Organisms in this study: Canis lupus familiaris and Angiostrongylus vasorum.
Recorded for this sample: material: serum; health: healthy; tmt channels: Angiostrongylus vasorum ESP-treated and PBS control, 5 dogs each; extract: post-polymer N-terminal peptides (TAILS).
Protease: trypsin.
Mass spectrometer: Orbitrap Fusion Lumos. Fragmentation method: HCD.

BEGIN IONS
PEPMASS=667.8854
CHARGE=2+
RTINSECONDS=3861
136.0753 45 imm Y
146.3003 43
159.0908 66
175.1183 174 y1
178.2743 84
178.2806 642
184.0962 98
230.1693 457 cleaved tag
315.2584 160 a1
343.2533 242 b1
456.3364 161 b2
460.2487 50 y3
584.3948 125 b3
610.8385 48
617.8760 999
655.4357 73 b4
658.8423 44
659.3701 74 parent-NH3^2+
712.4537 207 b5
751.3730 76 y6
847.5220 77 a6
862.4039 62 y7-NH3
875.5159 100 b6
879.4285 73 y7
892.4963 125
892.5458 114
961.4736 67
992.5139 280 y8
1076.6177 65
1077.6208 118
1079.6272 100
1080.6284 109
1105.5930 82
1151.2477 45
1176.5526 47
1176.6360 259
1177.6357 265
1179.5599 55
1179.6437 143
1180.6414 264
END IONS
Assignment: [+229.1629]-LLQAGYK[+100.0160]GR
Conf.: 85%
Modifications: a TMT 6/10/11-plex tag on the N-terminus and succinylation on K7 | Calculated mass: 1333.7557 Da | Mass error: +0.4 ppm | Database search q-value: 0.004 | Protein: Prothrombin (F2, A0A8C0SEK6) | Residues: 506-514 | Order not fixed by the main ion series: K7-G8